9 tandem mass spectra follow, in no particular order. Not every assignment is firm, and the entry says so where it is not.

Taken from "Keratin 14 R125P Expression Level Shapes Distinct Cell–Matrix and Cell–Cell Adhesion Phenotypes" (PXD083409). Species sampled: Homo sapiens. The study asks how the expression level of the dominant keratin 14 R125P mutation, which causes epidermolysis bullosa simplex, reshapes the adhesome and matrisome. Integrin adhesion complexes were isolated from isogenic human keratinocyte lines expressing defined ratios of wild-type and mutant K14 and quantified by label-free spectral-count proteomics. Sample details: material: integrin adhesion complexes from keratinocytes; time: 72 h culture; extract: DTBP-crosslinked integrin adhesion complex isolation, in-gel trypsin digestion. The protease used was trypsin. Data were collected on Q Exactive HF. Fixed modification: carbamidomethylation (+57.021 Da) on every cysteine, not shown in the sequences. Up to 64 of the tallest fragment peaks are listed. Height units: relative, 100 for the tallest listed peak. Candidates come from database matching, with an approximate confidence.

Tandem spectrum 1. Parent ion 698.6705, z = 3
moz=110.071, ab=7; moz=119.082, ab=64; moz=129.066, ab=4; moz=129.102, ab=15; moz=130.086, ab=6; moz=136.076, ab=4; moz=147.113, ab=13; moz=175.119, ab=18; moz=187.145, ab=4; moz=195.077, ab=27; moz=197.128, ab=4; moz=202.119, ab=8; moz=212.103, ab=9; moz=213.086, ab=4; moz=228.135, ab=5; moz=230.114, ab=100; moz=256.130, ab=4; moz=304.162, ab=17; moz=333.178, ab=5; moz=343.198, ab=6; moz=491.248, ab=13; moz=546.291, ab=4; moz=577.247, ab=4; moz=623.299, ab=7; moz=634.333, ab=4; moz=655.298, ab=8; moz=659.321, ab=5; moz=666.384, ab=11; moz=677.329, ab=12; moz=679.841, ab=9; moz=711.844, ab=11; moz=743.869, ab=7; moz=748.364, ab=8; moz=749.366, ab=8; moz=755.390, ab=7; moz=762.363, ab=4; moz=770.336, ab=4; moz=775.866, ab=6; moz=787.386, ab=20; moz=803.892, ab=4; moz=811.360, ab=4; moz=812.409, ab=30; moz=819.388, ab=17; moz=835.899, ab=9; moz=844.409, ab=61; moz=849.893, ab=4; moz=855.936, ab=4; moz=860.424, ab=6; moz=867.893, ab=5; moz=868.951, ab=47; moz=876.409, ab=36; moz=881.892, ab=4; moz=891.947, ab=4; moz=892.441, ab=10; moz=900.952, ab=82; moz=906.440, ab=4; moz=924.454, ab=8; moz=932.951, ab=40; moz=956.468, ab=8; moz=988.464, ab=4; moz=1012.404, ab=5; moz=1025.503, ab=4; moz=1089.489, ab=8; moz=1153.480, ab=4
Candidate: TQINSQLRPM(+15.99)M(+15.99)SELEER
How sure: 99%
Fragment assignments: y1 (175.119); a2 (202.119); b2-H2O (212.103); b2-NH3 (213.086); b2 (230.114); y2 (304.162); b3 (343.198); y4 (546.291); y9^2+ (577.247); y10-CH4SO^2+ (623.299); y10^2+ (655.298); y11-CH4SO^2+ (679.841); y11^2+ (711.844); y12-CH4SO^2+ (743.869); y6 (762.363); y12^2+ (775.866); y13-CH4SO^2+ (787.386); y13^2+ (819.388); y14-CH4SO^2+ (844.409); y14-NH3^2+ (867.893); y14^2+ (876.409); y15-CH4SO^2+ (900.952); y15^2+ (932.951); y16-NH3^2+ (988.464); y9-CH4SO (1089.489); y9 (1153.480)

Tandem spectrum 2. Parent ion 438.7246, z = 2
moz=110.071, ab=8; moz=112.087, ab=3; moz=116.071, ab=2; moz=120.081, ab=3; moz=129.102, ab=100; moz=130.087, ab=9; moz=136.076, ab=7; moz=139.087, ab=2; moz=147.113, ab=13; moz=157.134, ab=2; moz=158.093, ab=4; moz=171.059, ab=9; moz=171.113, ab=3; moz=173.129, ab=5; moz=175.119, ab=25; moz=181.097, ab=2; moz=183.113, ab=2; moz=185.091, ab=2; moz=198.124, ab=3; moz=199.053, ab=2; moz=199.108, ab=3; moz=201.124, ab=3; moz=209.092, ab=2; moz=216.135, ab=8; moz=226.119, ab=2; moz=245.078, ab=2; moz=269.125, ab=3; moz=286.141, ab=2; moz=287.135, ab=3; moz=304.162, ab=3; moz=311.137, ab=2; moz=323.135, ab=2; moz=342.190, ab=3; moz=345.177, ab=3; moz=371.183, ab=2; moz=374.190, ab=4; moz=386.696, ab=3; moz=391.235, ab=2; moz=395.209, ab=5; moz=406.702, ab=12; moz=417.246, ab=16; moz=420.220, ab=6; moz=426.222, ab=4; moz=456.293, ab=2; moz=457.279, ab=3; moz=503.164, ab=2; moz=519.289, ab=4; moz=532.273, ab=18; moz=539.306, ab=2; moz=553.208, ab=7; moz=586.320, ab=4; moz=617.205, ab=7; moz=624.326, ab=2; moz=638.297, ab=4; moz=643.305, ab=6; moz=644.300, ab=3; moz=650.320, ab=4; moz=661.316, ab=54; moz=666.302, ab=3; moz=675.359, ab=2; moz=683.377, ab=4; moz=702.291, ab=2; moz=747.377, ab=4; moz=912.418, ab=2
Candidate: SKSPDAGSK
How sure: 95%
Fragment assignments: y1-H2O (129.102); y1-NH3 (130.087); y1 (147.113); b2-H2O (198.124); b2-NH3 (199.108); b2 (216.135); b3-NH3 (286.141); y4-NH3 (345.177); y8-NH3^2+ (386.696); y8^2+ (395.209); b7 (643.305); y7 (661.316)

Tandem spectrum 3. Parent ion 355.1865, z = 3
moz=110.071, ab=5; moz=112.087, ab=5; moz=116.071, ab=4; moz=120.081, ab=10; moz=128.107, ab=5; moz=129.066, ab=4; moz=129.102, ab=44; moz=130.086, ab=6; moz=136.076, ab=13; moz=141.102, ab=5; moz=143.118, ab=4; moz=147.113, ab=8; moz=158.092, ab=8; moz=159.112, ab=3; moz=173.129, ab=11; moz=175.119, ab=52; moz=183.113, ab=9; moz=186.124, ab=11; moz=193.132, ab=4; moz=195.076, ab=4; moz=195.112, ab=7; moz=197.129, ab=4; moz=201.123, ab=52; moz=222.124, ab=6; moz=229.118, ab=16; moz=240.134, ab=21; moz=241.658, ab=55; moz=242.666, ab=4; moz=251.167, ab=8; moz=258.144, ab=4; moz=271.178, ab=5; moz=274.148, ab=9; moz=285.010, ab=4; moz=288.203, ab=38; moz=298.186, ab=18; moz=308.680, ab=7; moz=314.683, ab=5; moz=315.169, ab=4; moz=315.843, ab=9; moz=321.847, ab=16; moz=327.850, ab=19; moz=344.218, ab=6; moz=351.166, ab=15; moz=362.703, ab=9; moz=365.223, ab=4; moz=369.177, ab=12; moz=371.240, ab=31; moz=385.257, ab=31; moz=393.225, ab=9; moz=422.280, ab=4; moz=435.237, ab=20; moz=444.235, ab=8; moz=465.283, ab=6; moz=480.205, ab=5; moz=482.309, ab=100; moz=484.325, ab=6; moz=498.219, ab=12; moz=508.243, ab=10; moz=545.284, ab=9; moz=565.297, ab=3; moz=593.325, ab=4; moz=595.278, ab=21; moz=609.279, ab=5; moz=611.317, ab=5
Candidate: EKEELM(+15.99)LR
How sure: 95%
Fragment assignments: immonium R-NH3 (112.087); y1-NH3 (158.092); y1 (175.119); b2-H2O (240.134); b2 (258.144); y2-NH3 (271.178); y2 (288.203); b3-H2O (369.177); y3-CH4SO (371.240); y3 (435.237); y4-CH4SO (484.325); b4-H2O (498.219)

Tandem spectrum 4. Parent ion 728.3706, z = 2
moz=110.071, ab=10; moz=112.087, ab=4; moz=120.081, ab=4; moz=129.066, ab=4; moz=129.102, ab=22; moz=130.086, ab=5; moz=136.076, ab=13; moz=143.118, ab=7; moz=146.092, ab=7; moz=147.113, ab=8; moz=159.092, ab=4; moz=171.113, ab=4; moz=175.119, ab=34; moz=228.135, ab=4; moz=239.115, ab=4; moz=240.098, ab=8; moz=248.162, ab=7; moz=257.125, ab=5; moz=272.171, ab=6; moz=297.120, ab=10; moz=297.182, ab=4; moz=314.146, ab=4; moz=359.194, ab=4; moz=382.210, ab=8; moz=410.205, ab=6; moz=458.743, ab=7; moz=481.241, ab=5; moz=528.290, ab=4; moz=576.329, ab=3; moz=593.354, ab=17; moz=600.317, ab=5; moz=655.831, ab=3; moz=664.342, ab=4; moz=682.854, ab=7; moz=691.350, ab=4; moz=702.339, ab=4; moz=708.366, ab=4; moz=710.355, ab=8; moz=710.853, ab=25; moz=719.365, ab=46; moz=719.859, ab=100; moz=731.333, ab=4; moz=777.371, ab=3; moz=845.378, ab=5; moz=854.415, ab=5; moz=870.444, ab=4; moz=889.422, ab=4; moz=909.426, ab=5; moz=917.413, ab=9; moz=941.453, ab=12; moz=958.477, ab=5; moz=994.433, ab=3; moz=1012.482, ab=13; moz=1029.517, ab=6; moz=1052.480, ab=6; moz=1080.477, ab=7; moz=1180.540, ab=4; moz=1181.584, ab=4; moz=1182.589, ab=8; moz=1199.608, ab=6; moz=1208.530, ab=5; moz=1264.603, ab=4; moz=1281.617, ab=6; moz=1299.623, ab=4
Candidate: QQGLASYDYVRR
How sure: 99%
Fragment assignments: immonium R-NH3 (112.087); immonium Y (136.076); int. GL-CO (143.118); int. GL (171.113); y1 (175.119); b2-H2O (239.115); b2-NH3 (240.098); b2 (257.125); b3-NH3 (297.120); b3 (314.146); b4-NH3 (410.205); b5-NH3 (481.241); y4-NH3 (576.329); y4 (593.354); y10^2+ (600.317); y11-NH3^2+ (655.831); y11^2+ (664.342); y5-NH3 (691.350); y5 (708.366); p-H2O^2+ (719.365); p-NH3^2+ (719.859); b7-NH3 (731.333); b8-H2O (845.378); y6-NH3 (854.415); y7-NH3 (941.453); y7 (958.477); y8-NH3 (1012.482); y8 (1029.517); y10-NH3 (1182.589); y10 (1199.608); b11-NH3 (1264.603); b11 (1281.617)

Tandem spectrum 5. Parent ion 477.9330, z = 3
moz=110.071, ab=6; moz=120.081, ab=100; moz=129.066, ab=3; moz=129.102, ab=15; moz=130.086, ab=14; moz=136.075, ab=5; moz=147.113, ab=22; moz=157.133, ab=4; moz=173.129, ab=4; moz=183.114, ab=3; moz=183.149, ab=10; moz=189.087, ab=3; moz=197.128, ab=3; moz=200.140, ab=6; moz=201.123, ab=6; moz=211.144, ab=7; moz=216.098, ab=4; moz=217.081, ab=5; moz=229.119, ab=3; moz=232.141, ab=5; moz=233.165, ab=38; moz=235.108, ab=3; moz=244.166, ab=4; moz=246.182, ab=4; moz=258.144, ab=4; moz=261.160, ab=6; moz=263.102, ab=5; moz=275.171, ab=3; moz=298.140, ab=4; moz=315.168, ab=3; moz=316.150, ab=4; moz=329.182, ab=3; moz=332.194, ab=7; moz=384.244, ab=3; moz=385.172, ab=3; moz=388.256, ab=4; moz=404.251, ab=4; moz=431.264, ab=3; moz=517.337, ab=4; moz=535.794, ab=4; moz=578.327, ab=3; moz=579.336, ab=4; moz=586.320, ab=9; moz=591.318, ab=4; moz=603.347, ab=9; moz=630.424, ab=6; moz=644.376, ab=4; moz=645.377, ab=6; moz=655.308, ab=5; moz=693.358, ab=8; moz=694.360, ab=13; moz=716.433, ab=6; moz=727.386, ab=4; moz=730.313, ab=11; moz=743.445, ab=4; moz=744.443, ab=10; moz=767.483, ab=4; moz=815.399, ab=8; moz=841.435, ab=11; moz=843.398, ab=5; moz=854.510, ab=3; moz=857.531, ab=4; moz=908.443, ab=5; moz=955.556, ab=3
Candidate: FLTDTSHLLSAVK
How sure: 99%
Fragment assignments: immonium H (110.071); immonium F (120.081); y1-H2O (129.102); y1-NH3 (130.086); y1 (147.113); int. LS-CO (173.129); int. LS-H2O (183.114); int. TS (189.087); int. LS (201.123); int. TD (217.081); a2 (233.165); y2 (246.182); int. SAV (258.144); b2 (261.160); y7^2+ (384.244); y4 (404.251); y5 (517.337); y10^2+ (535.794); y11^2+ (586.320); y6 (630.424); y7 (767.483); y8 (854.510); y9 (955.556)

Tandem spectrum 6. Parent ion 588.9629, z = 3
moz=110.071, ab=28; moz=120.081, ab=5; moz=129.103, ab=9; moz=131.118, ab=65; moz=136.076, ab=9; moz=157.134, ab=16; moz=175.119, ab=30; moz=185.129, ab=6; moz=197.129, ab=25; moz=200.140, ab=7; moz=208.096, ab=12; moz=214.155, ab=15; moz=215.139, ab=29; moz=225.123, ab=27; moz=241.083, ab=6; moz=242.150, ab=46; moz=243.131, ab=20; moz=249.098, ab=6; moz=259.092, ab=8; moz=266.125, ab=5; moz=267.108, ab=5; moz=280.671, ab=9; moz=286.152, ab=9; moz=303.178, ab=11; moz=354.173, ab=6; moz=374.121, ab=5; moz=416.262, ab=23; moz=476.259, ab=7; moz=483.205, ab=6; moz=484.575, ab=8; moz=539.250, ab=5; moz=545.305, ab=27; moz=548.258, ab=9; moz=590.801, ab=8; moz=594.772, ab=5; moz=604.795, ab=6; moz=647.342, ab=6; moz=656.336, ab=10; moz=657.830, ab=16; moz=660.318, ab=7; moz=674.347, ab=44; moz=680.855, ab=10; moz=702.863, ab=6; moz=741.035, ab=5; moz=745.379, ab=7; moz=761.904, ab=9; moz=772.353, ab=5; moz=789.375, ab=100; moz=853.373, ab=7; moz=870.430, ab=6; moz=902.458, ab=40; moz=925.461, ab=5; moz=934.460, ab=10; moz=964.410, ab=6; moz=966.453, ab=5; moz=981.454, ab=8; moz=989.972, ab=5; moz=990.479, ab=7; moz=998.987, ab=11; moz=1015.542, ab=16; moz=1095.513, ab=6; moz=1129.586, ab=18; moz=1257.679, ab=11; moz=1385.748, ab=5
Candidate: no confident match

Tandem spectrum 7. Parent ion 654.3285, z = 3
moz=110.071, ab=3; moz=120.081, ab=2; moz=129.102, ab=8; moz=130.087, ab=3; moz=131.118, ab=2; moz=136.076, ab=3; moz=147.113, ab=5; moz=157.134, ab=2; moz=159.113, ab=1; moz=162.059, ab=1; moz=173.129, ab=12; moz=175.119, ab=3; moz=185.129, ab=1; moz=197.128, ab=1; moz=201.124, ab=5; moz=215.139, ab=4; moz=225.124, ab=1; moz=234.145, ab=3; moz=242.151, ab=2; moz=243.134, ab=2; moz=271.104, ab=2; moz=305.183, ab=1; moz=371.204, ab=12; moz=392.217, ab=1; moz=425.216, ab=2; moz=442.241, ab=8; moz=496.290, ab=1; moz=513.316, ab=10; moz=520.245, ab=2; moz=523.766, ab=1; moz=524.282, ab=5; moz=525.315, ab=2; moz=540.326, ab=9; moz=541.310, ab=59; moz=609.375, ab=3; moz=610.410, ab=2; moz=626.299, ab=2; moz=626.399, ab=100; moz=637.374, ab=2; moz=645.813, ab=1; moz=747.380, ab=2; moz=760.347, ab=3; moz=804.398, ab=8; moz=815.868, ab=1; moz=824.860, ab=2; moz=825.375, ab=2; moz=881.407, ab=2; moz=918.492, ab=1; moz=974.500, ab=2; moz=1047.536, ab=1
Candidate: LQAETEELEEEKSGLQK
How sure: 85%
Fragment assignments: y1-H2O (129.102); y1-NH3 (130.087); y1 (147.113); b2-NH3 (225.124); b2 (242.151); y8 (918.492); y9 (1047.536)

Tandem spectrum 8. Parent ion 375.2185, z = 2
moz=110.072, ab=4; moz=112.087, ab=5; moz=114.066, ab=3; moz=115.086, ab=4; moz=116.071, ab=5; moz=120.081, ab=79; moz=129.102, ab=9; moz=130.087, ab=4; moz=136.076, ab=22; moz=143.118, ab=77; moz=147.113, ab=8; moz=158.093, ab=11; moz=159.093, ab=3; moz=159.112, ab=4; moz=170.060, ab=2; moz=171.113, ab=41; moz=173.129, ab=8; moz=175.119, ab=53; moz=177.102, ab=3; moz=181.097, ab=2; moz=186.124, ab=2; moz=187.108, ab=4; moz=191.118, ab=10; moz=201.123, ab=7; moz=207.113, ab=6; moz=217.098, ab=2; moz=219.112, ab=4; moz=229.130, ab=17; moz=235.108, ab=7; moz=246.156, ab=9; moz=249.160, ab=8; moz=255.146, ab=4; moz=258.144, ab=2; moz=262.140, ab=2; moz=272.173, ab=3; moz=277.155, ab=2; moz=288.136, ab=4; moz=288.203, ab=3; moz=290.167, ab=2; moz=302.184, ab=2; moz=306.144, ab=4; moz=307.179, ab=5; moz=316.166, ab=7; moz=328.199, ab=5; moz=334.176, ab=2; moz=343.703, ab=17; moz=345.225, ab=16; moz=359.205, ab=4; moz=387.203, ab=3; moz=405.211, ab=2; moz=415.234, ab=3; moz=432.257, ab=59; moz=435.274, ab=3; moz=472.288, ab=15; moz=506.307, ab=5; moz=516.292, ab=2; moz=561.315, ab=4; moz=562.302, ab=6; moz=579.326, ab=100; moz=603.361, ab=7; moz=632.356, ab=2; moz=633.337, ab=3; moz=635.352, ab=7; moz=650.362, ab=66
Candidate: VAFSVAR
How sure: 95%
Fragment assignments: immonium R-NH3 (112.087); immonium F (120.081); a2 (143.118); y1-NH3 (158.093); int. SV-CO (159.112); b2 (171.113); y1 (175.119); int. SV (187.108); int. AF-CO (191.118); int. FS-CO (207.113); int. FS-H2O (217.098); int. AF (219.112); y2-NH3 (229.130); int. FS (235.108); y2 (246.156); int. SVA (258.144); int. AFS-H2O (288.136); y5^2+ (290.167); int. AFS (306.144); int. FSV-H2O (316.166); y3-NH3 (328.199); int. FSV (334.176); y3 (345.225); b4-H2O (387.203); b4 (405.211); y4-NH3 (415.234); y4 (432.257); y5-H2O (561.315); y5-NH3 (562.302); y5 (579.326); y6-H2O (632.356); y6-NH3 (633.337); y6 (650.362)

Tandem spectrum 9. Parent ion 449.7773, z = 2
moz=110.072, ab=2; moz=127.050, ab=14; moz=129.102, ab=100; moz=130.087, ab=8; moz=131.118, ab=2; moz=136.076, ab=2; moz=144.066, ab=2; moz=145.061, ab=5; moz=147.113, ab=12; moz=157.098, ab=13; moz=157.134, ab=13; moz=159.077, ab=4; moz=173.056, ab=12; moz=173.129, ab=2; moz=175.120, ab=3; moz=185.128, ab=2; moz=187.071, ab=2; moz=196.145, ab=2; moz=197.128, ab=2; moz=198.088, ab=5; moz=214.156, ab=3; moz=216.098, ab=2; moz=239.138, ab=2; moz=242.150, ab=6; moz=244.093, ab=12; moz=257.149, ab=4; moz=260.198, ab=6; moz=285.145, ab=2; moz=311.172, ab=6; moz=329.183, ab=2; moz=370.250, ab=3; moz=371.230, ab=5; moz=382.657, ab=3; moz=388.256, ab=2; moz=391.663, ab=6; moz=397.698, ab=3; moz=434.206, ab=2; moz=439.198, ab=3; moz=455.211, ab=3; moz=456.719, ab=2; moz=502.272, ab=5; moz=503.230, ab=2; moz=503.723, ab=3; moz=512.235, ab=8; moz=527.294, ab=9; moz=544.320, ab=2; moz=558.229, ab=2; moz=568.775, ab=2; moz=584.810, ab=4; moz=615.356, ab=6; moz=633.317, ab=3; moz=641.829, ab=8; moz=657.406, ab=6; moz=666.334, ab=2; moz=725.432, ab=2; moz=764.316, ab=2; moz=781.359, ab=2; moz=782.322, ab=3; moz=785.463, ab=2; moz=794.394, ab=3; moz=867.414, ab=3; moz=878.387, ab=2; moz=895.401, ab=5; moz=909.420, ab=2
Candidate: IQIQQLR
How sure: 60%
Fragment assignments: y1 (175.120); a2 (214.156); b2 (242.150); y4-NH3 (527.294); y4 (544.320); y5 (657.406); y6 (785.463)